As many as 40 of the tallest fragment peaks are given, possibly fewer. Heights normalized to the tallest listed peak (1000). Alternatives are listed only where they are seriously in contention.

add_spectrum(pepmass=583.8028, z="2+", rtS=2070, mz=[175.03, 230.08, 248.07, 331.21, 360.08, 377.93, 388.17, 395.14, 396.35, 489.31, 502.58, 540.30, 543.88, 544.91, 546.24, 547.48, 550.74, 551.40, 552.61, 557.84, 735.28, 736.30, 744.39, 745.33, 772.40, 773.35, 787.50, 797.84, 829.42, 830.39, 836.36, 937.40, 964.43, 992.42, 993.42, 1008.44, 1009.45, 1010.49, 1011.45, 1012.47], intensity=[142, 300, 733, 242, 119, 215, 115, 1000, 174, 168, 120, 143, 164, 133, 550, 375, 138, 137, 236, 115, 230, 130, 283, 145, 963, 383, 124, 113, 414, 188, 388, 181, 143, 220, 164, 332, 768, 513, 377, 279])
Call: (tmt)-TTGGPEGYR
Conf.: near certain
Molecular formula: C47[13C]4H80N13[15N]O17 | Intensity explained: 48% | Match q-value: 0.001 | Protein's organism: Pelagomonas calceolata | Observed mass: 1165.591 Da
Interpreted peaks: y1 (175.03), y3 (395.14), y7 (735.28), y8 (836.36), b1 (331.21), b3 (489.31), b4 (546.24), b6 (772.40), b7 (829.42), b8 (992.42), a6 (744.39), a8 (964.43), y7 iso1 (736.30), b6 iso1 (773.35), b7 iso1 (830.39), b8 iso1 (993.42)

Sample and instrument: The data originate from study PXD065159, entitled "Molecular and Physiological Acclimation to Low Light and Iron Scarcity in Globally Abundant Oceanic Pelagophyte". Sample: Pelagomonas calceolata. Sample details: strain: CCMP1756; material: cells; medium: Aquil synthetic seawater; mixed conditions: iron replete, deplete and resupply at high and low light, day and night, plus pooled reference; fraction: 10. Peptides were generated by digestion with trypsin. The spectra come from LTQ Orbitrap Velos, and fragmentation was by CID. Fragment m/z values are accurate only to about 0.5.